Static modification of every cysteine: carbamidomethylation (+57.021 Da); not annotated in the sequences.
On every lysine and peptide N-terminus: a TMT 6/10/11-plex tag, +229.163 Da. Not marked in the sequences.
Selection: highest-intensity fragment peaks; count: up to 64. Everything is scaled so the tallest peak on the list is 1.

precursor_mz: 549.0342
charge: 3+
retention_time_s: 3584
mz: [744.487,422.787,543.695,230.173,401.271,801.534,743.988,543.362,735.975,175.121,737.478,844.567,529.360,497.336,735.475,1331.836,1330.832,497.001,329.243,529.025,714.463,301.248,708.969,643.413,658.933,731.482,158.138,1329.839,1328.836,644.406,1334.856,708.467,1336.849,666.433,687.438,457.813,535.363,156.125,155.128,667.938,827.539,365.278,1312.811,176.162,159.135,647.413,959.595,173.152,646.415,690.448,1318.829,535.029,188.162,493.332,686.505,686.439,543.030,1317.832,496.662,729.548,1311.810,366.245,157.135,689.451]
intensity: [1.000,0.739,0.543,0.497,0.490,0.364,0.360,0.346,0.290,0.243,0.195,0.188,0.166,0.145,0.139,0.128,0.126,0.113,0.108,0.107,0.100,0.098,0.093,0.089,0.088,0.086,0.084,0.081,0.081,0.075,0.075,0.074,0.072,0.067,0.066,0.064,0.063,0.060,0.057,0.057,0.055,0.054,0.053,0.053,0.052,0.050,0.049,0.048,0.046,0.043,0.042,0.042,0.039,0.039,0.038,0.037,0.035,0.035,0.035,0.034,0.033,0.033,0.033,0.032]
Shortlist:
* VKDIAGAKR (prob. 99%)
Modifications: only the fixed ones; Matched intensity: 47%; Backbone bonds with an ion: 6 of 8; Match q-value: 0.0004; Protein match: Putative cell wall binding repeat 2-containing protein (Dhaf_4483, B8FWI6); Taxon: Desulfitobacterium hafniense; Precursor neutral mass: 1644.081 Da; Order taken from the database: G6-K8
Peaks accounted for:
m/z 175.12: y1
m/z 230.17: tag ion
m/z 301.25: a1
m/z 329.24: b1
m/z 366.25: y5^2
m/z 401.27: b3^2
m/z 422.79: y6^2
m/z 457.81: b4^2
m/z 493.33: b5^2
m/z 543.03: parent-18^3
m/z 543.36: parent-17^3
m/z 543.70: parent-17^3 M+1
m/z 643.41: y4-17
m/z 658.93: y8^2
m/z 686.51: b2
m/z 731.48: y5
m/z 801.53: b3
m/z 827.54: y6-17
m/z 844.57: y6
m/z 959.60: y7

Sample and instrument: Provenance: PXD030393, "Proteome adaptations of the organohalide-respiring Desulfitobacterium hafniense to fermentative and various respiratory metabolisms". The sample was taken from Desulfitobacterium hafniense DCB-2. Sample details: strain: DCB-2; material: cells; extract: OFF-Gel peptide fraction; fraction: 12. Digestion protease: trypsin. Note that the data were acquired on Orbitrap Fusion Lumos with HCD fragmentation.